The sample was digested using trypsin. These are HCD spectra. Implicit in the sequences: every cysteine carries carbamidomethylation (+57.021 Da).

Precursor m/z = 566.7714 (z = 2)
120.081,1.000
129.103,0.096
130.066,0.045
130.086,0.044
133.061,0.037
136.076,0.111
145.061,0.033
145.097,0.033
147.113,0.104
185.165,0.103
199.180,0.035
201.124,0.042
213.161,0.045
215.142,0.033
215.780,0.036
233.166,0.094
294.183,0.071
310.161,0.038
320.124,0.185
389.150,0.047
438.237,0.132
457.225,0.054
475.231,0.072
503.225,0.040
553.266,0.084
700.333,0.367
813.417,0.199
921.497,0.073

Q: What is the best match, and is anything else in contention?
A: DGFIFDGSFK, 99%

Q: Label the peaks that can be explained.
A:
147.113	y1
294.183	y2
438.237	y4
553.266	y5
700.333	y6
813.417	y7
320.124	b3
129.103	y1-H2O
130.086	y1-NH3
145.061	a2
120.081	imm(F)